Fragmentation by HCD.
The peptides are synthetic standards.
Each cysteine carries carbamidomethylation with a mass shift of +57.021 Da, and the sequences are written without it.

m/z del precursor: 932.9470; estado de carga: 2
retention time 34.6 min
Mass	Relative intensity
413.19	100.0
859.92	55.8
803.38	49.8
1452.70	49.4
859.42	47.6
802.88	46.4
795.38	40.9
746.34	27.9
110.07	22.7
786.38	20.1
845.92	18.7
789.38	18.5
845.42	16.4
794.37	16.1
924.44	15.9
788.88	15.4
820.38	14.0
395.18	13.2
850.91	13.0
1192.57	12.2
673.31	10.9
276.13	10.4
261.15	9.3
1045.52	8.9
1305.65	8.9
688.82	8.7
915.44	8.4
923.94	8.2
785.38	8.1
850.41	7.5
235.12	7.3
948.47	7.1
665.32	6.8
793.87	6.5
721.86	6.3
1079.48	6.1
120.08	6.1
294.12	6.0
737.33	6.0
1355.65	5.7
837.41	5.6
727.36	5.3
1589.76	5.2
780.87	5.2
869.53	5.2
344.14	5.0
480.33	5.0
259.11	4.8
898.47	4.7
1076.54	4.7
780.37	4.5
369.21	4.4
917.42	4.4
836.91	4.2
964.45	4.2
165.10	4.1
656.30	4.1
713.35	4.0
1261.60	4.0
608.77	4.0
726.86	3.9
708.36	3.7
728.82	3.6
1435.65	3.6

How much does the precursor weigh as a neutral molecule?
With 1.00728 as the proton mass, (m/z − 1.00728) × 2 = 1863.879 Da.

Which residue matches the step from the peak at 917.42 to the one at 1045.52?
Gap of 128.10 observed, consistent with residue mass 128.09 for lysine (K).

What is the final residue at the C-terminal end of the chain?
Glutamate (E)

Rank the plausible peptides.
1) FQHPYFKQGQDDLLE - secure, 99%

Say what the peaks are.
b3 at 413.19 | b14++ isotope at 859.92 | b13++ isotope at 803.38 | y12 at 1452.70 | b14++ at 859.42 | b13++ at 802.88 | y13++ at 795.38 | b12++ at 746.34 | H immonium at 110.07 | y13-H2O++ at 786.38 | b13-NH3++ at 794.37 | prec-NH3++ at 924.44 | b6 at 820.38 | b3-H2O at 395.18 | b14-NH3++ at 850.91 | b5 at 673.31 | b2 at 276.13 | y2 at 261.15 | y9 at 1045.52 | b11++ at 688.82 | prec-H2O++ at 923.94 | b14-H2O++ at 850.41 | internal HP at 235.12 | b7 at 948.47 | b13-H2O++ at 793.87 | F immonium at 120.08 | b12-H2O++ at 737.33 | y11 at 1355.65 | y12++ isotope at 727.36 | y13 at 1589.76 | internal DDL at 344.14 | b2-NH3 at 259.11 | y8 at 917.42 | b10 at 1261.60 | y12++ at 726.86

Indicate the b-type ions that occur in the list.
b2, b3, b5, b6, b7, b10, b11, b12, b13 and b14.